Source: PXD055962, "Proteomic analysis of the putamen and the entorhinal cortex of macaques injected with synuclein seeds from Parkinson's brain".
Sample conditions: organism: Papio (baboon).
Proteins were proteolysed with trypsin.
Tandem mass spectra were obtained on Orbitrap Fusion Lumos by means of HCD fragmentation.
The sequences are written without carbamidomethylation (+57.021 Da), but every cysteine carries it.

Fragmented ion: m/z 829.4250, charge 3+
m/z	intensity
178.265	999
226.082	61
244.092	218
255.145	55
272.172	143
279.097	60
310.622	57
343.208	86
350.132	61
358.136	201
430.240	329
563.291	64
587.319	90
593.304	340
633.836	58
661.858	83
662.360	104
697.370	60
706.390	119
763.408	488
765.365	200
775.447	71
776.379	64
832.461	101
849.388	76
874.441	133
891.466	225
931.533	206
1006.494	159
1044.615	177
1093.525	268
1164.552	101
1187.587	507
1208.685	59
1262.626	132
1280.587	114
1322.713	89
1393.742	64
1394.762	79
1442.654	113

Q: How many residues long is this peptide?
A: A total of 24 residues.

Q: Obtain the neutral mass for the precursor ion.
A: Subtract 1.00728 from the m/z and multiply the result by 3: 2485.253 Da.

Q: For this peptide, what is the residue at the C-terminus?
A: That is arginine (R).

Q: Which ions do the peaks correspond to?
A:
763.408  y7
593.304  y5
430.240  y4
1093.525  y10
891.466  y8
244.092  internal DQ
931.533  b10
1044.615  b11
1006.494  y9
272.172  y2
874.441  y8-NH3
706.390  y6
1442.654  y13
662.360  b13++ isotope
1164.552  y11
832.461  b9
1322.713  b13
343.208  y3
661.858  b13++
1393.742  b14
350.132  internal YDA
697.370  b14++
279.097  internal YD
255.145  y2-NH3

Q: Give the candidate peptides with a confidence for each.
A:
1) LGVGPATHVVIYDASDQGLYSAPR (confidence 99%)